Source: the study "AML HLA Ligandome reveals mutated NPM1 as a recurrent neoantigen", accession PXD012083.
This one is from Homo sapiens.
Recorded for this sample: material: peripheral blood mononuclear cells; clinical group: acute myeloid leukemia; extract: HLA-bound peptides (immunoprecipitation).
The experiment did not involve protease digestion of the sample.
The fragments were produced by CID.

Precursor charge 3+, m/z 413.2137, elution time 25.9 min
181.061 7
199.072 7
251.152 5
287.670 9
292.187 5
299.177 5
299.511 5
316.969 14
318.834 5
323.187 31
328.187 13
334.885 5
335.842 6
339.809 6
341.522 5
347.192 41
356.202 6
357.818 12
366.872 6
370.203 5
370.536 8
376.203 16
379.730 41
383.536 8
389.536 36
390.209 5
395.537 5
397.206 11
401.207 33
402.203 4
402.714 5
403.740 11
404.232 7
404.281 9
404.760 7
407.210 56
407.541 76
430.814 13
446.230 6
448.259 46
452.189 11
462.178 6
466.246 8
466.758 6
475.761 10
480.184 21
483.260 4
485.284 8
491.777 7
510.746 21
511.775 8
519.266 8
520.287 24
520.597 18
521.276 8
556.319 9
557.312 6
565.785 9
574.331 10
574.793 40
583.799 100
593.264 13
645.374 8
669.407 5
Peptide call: (pyro)-QSGSHLAAREKA
Posterior probability: 99%
Modified residues: cyclisation to pyroglutamate on the N-terminus | Molecular formula: C51H84N18O18 | Mass error: -1.5 ppm | Intensity explained: 58% | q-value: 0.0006 | Observed mass: 1236.619 Da | Stretches of unproven order: A8-R9
Peak annotations: y3 (347.192), y5 (574.331), y5++ (287.670), y6 (645.374), y6++ (323.187), y7++ (379.730), y8++ (448.259), y9++ (491.777), y9+++ (328.187), y10++ (520.287), y11+++ (376.203), b2 (199.072), b5 (480.184), b6 (593.264), b9++ (446.230), b10++ (510.746), b11++ (574.793), y4-H2O (485.284), y5-H2O (556.319), y5-NH3 (557.312), y9-NH3++ (483.260), y10-NH3++ (511.775), b2-H2O (181.061), b5-H2O (462.178), b11-H2O++ (565.785), a5 (452.189), p-H2O+++ (407.210), p-NH3+++ (407.541), int. HL (251.152)